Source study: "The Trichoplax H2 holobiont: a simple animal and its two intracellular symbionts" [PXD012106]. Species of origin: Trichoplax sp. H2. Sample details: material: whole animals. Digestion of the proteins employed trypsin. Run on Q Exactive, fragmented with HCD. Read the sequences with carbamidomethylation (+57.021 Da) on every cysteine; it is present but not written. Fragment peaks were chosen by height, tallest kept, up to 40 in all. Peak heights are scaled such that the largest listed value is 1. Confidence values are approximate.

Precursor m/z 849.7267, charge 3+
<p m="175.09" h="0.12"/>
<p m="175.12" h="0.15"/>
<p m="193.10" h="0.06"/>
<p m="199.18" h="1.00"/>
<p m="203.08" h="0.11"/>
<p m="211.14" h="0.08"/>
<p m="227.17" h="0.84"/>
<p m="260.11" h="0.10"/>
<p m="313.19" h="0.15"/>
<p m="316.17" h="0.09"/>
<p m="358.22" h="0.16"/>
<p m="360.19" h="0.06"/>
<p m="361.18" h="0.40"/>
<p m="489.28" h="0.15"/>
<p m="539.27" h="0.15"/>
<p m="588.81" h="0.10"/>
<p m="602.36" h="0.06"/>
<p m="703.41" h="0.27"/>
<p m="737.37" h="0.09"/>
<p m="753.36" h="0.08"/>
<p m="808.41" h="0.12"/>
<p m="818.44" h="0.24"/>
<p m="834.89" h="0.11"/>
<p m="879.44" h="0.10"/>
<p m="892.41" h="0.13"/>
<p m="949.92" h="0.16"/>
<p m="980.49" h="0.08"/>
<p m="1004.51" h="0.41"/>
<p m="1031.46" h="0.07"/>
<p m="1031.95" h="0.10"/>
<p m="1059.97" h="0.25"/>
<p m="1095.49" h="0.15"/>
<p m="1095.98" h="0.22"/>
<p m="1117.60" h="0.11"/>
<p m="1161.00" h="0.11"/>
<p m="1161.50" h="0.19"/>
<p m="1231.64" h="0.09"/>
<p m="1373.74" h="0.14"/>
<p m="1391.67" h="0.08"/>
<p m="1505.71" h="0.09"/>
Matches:
1. LLMAGYDDYNCNIWDTLKGER 0.99
Mods: only the fixed ones | Chemical formula: C111H167N29O36S2 | Monoisotopic mass: 2546.1570 Da | Bond coverage: 18 of 20 | Source protein: G protein beta 1 subunit (TRIADDRAFT_64010, B3RZG6) | Location: 285-305 | Measured neutral mass: 2546.158 Da | Stretches of unproven order: G19-E20
Marked peaks: 175.09 [internal MA-28], 175.12 [y1], 199.18 [a2], 203.08 [internal MA], 227.17 [b2], 260.11 [internal MAG], 316.17 [internal LMA], 358.22 [b3], 361.18 [y3], 489.28 [y4], 602.36 [y5], 703.41 [y6], 753.36 [y12^2], 818.44 [y7], 834.89 [y13^2], 892.41 [y14^2], 949.92 [y15^2], 1004.51 [y8], 1031.46 [y16^2], 1059.97 [y17^2], 1095.49 [y18^2], 1095.98 [y18^2+i], 1117.60 [y9], 1161.00 [y19^2], 1161.50 [y19^2+i], 1231.64 [y10], 1391.67 [y11], 1505.71 [y12]